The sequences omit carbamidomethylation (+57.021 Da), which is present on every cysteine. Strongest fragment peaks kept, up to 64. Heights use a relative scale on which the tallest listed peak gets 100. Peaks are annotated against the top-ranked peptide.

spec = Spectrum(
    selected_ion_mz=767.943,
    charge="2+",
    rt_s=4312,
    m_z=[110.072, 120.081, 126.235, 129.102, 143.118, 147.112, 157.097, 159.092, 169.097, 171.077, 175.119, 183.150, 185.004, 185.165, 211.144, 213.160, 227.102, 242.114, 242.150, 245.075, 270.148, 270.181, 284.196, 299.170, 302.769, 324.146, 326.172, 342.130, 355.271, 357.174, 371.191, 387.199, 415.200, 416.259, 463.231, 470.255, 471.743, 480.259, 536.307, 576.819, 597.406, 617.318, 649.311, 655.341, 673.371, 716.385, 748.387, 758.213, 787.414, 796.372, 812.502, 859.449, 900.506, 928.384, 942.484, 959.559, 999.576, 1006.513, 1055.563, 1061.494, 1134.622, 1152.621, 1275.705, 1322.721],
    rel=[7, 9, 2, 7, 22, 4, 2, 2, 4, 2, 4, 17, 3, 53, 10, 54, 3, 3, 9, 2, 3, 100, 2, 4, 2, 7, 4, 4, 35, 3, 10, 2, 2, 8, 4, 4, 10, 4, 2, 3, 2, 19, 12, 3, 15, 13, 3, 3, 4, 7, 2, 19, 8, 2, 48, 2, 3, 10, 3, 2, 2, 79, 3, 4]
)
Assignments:
110.072,imm. H
120.081,imm. F
129.102,y1-H2O
147.112,y1
157.097,VG internal
159.092,imm. W
183.150,IP-CO internal
185.165,a2
211.144,IP internal
213.160,b2
227.102,PE internal
270.181,b3
324.146,HW internal
326.172,PEV internal
463.231,y3-NH3
471.743,y7^2+
480.259,y3
536.307,PLPEV internal
576.819,y9^2+
617.318,y4
649.311,PEVHW internal
716.385,y5
796.372,PEVHWF internal
942.484,y7
1055.563,y8
1152.621,y9
1322.721,y11
Best hit: LVGIPLPEVHWFK [confident]
Modified residues: none
Formula: C77H115N17O16
Theoretical neutral mass: 1533.8708 Da
Share of listed intensity explained: 69%
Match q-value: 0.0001
From protein: Protein Obscurin (Obsc, A8DYP0)
Protein positions: 3090-3102
Species: Drosophila melanogaster
Measured neutral mass: 1533.871 Da
Order not fixed by the main ion series: L1-V2, P7-E8, W11-F12

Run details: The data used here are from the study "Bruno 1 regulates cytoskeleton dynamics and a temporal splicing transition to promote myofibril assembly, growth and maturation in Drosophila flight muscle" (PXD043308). Species of origin: Drosophila melanogaster. Sample details: material: flight muscle. Proteins were subjected to digestion with trypsin. Which instrument and fragmentation? Q Exactive HF and HCD.